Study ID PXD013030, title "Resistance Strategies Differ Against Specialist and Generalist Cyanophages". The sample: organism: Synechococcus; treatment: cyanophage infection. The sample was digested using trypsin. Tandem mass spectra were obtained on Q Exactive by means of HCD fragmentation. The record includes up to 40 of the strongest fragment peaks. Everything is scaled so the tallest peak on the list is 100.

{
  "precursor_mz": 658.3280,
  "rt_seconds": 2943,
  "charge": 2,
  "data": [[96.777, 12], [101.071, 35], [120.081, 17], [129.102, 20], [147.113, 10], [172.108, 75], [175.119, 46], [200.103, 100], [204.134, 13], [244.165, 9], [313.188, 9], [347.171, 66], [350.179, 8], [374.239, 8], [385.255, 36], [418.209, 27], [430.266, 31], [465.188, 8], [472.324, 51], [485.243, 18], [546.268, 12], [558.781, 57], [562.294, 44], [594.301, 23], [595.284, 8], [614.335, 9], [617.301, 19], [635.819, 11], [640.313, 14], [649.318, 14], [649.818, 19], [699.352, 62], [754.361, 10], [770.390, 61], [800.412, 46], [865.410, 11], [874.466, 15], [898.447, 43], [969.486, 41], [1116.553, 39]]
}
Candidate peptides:
#1 (cam)-AAFAQAHGTAASR (good, 85%)
Modified residues: carbamidomethylation on the N-terminus
Molecular formula: C55H86N20O18
Precursor mass error: -1.1 ppm
Cleavages seen: 8 of 12
Precursor neutral mass: 1314.641 Da
Fragment assignments:
  175.119 y1
  562.294 y6
  699.352 y7
  350.179 y7^2+
  770.390 y8
  898.447 y9
  969.486 y10
  485.243 y10^2+
  1116.553 y11
  558.781 y11^2+
  594.301 y12^2+
  200.103 b2
  347.171 b3
  418.209 b4
  546.268 b5
  617.301 b6
  754.361 b7
  101.071 a1
  172.108 a2
  649.318 p-H2O^2+
  649.818 p-NH3^2+
  120.081 imm(F)